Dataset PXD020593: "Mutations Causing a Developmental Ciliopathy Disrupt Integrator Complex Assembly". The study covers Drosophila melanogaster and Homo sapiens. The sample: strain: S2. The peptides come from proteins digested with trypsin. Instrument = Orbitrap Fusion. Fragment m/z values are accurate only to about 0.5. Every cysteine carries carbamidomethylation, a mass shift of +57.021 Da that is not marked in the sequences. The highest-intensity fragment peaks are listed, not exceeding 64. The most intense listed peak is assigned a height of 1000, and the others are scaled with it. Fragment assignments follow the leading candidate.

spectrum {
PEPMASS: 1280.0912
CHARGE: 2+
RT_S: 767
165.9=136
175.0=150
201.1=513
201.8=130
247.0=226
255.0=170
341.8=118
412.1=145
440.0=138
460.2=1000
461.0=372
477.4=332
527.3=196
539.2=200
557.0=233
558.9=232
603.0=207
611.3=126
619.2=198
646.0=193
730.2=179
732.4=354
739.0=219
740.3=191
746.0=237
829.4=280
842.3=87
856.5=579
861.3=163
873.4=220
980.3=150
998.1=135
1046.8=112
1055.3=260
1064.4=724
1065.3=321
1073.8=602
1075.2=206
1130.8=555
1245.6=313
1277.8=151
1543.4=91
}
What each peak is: 175.0 -> y1, 460.2 -> y4, 461.0 -> y4 M+1, 558.9 -> y5, 646.0 -> y6, 739.0 -> b7, 746.0 -> y14++, 861.3 -> y8, 1064.4 -> y20-H2O++, 1073.8 -> y20++, 1130.8 -> y21++
Putative IDs:
1. TVVNPNNNNTSNSNNNNTSVSPTR [90%]
Mods: none
Monoisotopic mass: 2558.1705 Da
Precursor error: -1.1 ppm
Bonds covered: 9 of 23
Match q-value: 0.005
Organism: Drosophila melanogaster
Observed mass: 2558.168 Da